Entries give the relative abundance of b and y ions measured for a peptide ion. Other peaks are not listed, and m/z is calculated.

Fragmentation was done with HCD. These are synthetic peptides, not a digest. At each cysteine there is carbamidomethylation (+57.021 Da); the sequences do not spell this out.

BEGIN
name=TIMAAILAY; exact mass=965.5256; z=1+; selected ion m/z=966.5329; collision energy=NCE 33
#ProductMz	RA %	label
182.081	3.9	y1
215.139	40.1	b2
253.118	6.6	y2
346.180	34.5	b3
366.202	2.0	y3
417.217	52.3	b4
488.254	100.0	b5
601.338	37.0	b6
714.422	5.7	b7
END

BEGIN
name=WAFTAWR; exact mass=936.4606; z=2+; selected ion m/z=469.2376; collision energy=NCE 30
#ProductMz	RA %	label
175.119	9.2	y1
258.124	23.9	b2
340.679	0.5	y5 2+
361.198	5.0	y2
405.192	2.3	b3
432.235	11.5	y3
533.283	39.8	y4
680.352	100.0	y5
751.389	68.7	y6
END

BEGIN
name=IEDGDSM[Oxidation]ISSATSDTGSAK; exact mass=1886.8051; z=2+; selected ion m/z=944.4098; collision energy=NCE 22
#ProductMz	RA %	label
147.113	8.9	y1
243.134	9.8	b2
305.182	7.6	y3
358.161	7.8	b3
362.203	11.8	y4
463.251	12.6	y5
530.209	17.9	b5
617.241	10.4	b6
665.310	48.2	y7
764.277	20.0	b7
766.358	37.2	y8
823.346	56.4	y17 2+
877.361	39.9	b8
924.427	28.5	y10
964.393	11.6	b9
1011.459	100.0	y11
1051.425	8.7	b10
1124.543	32.4	y12
1271.578	9.7	y13
1358.610	17.7	y14
END

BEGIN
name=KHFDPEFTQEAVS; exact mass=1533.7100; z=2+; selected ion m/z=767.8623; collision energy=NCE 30
#ProductMz	RA %	label
106.050	1.1	y1
205.118	19.1	y2
266.161	11.6	b2
276.155	1.4	y3
377.680	1.1	b6 2+
405.198	2.4	y4
413.230	14.2	b3
451.214	7.2	b7 2+
501.738	13.6	b8 2+
528.257	41.2	b4
533.257	2.4	y5
565.767	37.8	b9 2+
625.309	1.7	b5
630.288	100.0	b10 2+
634.304	2.7	y6
665.807	99.7	b11 2+
715.341	23.6	b12 2+
754.352	14.8	b6
901.420	25.9	b7
1002.468	20.4	b8
1007.468	2.1	y9
1130.526	12.3	b9
1259.569	9.9	b10
1330.606	18.8	b11
END